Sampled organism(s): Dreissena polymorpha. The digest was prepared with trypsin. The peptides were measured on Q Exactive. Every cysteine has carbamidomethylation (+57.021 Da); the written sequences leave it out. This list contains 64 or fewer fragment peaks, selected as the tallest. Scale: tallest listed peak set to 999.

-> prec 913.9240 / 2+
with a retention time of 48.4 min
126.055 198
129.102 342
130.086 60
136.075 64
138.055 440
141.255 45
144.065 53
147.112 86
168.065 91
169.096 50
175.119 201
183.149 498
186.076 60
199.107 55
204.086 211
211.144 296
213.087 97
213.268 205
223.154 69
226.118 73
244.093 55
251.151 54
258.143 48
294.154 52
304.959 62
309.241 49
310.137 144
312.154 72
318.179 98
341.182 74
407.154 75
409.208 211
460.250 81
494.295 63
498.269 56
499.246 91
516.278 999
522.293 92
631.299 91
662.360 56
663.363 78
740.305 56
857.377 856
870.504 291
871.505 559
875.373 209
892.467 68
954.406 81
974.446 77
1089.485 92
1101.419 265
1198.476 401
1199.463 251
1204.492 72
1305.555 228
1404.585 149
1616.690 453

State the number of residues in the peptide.
Number of residues: 17.

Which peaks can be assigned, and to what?
y5 516.278, y16 2+ 857.377, a2 183.149, y15 1616.690, y1-H2O 129.102, b2 211.144, y12 1305.555, int. PPDV 409.208, y8 875.373, int. PPD 310.137, y3 318.179, int. PD 213.087, y10 1089.485, b5 522.293, y5-NH3 499.246, y6 631.299, y1 147.112, y9 974.446, int. PDV 312.154, y11 1204.492, a5 494.295, y1-NH3 130.086, y5-H2O 498.269, int. PT 199.107

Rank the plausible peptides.
LPPDVTDDVDEDPTGNK
Certainty: 0.90